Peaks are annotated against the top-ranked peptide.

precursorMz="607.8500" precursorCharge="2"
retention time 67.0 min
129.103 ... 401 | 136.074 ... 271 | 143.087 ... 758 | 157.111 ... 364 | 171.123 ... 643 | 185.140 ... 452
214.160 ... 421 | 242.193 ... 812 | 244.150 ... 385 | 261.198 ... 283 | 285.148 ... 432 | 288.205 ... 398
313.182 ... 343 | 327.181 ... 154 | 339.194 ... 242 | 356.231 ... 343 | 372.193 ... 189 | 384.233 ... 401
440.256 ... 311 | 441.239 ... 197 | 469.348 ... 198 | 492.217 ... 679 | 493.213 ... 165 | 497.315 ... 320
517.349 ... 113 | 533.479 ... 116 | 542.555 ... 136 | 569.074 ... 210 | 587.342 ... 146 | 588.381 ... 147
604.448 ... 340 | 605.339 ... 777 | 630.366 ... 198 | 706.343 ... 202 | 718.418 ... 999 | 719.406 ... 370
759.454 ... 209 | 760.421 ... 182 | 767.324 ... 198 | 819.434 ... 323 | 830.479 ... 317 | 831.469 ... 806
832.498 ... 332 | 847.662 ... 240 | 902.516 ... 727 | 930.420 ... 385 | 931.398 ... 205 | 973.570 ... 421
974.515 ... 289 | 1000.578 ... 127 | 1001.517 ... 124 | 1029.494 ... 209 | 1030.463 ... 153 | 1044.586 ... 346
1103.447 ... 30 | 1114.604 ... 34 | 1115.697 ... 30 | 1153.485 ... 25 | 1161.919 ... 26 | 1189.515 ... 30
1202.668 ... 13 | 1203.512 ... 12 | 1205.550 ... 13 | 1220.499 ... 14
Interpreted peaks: y1-18 = 129.103, a3 = 214.160, b4 = 313.182, a5 = 356.231, y3-17 = 372.193, b5 = 384.233, y4 = 492.217, y4 13C = 493.213, b6 = 497.315, y6 = 718.418, y7 = 831.469, y8 = 902.516, y9 = 973.570, y10 = 1044.586
Candidate: GLAAALLLCQNK
Match probability: 0.99
PTMs: none; Monoisotopic mass: 1213.6853 Da; Precursor mass error: +0.1 ppm; Share of listed intensity explained: 35%; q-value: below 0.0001; Source protein: U4/U6.U5 tri-snRNP-associated protein 1 (Sart1, Q9Z315); Taxon: Mus musculus; Order not fixed by the main ion series: G1-L2, C9-K12

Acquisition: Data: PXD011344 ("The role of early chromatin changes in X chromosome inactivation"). The sample comes from Mus musculus. Protein digestion was performed with trypsin. Acquired on Orbitrap Fusion with HCD.